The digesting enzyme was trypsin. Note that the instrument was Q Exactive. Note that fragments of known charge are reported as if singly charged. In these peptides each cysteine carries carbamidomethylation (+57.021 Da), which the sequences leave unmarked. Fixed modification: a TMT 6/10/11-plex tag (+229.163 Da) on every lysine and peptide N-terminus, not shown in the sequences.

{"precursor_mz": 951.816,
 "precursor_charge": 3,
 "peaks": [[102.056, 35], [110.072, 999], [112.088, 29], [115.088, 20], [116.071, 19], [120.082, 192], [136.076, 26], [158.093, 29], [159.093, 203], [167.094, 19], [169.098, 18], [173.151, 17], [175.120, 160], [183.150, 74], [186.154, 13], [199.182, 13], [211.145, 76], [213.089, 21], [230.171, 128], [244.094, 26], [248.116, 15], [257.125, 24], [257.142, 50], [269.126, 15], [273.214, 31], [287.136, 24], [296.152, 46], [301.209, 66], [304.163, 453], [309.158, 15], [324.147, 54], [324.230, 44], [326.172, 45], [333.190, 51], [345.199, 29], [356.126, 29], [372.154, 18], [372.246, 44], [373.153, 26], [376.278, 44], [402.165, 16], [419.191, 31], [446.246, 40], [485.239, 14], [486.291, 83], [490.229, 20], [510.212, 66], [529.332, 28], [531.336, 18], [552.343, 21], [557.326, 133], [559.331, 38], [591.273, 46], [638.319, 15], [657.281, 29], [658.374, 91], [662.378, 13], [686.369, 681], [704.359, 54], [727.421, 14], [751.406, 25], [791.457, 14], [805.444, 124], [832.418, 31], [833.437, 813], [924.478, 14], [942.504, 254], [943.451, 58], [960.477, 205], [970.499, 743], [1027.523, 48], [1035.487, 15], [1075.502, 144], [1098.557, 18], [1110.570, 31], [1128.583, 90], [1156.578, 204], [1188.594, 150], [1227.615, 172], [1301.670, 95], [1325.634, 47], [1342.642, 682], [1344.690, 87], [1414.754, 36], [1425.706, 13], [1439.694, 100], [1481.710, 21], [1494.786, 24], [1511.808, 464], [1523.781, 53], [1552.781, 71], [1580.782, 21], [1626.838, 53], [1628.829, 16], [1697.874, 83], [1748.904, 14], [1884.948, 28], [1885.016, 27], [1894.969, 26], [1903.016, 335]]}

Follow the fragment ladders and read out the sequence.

Precursor at m/z 951.816 and 3+, hence neutral mass 2852.426 Da.

y series read C-terminus first; origin at water plus a proton (19.018):
y1 175.120: +156.102 = R
y2 304.163: +129.043 = E
y3 419.191: +115.028 = D
y4 490.229: +71.038 = A
y5 591.273: +101.044 = T
y6 704.359: +113.086 = L/I
y7 832.418: +128.059 = Q
y8 960.477: +128.059 = Q
y9 1075.502: +115.025 = D
y10 1188.594: +113.092 = L/I
y11 1301.670: +113.076 = L/I
y12 1414.754: +113.084 = L/I
y13 1511.808: +97.054 = P
y14 1626.838: +115.030 = D
y15 1697.874: +71.036 = A
Interval from the last y ion to the full peptide (MH+): 1155.56 = unidentified residues

From a start of one proton (1.007), the b ions read from the N-terminal end:
b1 301.209: +300.202 = A with the terminal +229.16
b2 372.246: +71.037 = A
b3 486.291: +114.045 = N
b4 557.326: +71.035 = A
b5 686.369: +129.043 = E
b6 833.437: +147.068 = F
b7 970.499: +137.062 = H
b8 1156.578: +186.079 = W
b9 1227.615: +71.037 = A
b10 1342.642: +115.027 = D
b11 1439.694: +97.052 = P
b12 1552.781: +113.087 = L/I

The peptide assignment is AANAEFHWADPLLLDQQLTADER, for which the calculated mass is 2852.430 Da. The mass differences alone cannot distinguish L from I.

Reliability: 0.99
Interpreted peaks: 102.06 imm(E) | 110.07 imm(H) | 112.09 imm(R-17) | 120.08 imm(F) | 158.09 y1-17 | 159.09 imm(W) | 175.12 y1 | 183.15 int PL-28 | 211.15 int PL | 213.09 int DP | 230.17 whole tag | 244.09 int DQ | 257.13 int QQ | 273.21 a1 | 287.14 y2-17 | 296.15 int HW-28 | 301.21 b1 | 304.16 y2 | 324.15 int HW | 324.23 int PLL | 326.17 int DPL | 372.15 int DQQ | 372.25 b2 | 373.15 int WAD | 402.17 y3-17 | 419.19 y3 | 485.24 int LDQQ | 486.29 b3 | 490.23 y4 | 510.21 int HWAD | 529.33 a4 | 552.34 int PLLLD | 557.33 b4 | 591.27 y5 | 658.37 a5 | 686.37 b5 | 704.36 y6 | 805.44 a6 | 832.42 y7 | 833.44 b6 | 942.50 a7 | 943.45 y8-17 | 960.48 y8 | 970.50 b7 | 1075.50 y9 | 1128.58 a8 | 1156.58 b8 | 1188.59 y10 | 1227.62 b9 | 1301.67 y11 | 1342.64 b10 | 1414.75 y12 | 1439.69 b11 | 1494.79 y13-17 | 1511.81 y13 | 1552.78 b12 | 1626.84 y14 | 1697.87 y15